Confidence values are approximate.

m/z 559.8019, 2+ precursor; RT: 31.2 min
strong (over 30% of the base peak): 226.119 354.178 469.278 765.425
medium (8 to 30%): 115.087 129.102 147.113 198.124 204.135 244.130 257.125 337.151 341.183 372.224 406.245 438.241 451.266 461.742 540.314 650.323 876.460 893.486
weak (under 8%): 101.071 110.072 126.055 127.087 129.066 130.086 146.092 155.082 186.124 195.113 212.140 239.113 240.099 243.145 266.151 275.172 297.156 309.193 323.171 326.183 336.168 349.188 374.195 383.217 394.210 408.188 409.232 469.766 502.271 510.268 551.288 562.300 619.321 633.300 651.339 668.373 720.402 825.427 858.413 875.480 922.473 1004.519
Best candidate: PQQPQAPPAGK [0.99]
Molecular formula: C49H79N15O15; Calculated mass: 1117.5880 Da; Mass error: +1.1 ppm; Source protein: Basic salivary proline-rich protein 4 (PRB4, P10163); Position in protein: 276-286
Annotated peaks:
101.071,imm Q
129.066,int(AG)
129.102,y1-H2O
130.086,y1-NH3
147.113,y1
186.124,y2-H2O
195.113,int(PP)
198.124,a2
204.135,y2
226.119,b2
257.125,int(QQ)
266.151,int(APP)
275.172,y3
297.156,int(PQA)
323.171,int(PPAG)
326.183,a3
336.168,b3-H2O
337.151,b3-NH3
354.178,b3
372.224,y4
383.217,y8²⁺
394.210,int(PQAP)
469.278,y5
540.314,y6
551.288,precursor-NH3²⁺
562.300,int(PQAPPA)
633.300,b6-NH3
650.323,b6
668.373,y7
765.425,y8
876.460,y9-NH3
893.486,y9
1004.519,y10-NH3

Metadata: Sample species: Homo sapiens. The sample: material: stimulated saliva; extract: LysC and trypsin digest; method: nano-LC C18 reversed phase, Q Exactive HF, top12 DDA HCD. Fragmentation: HCD.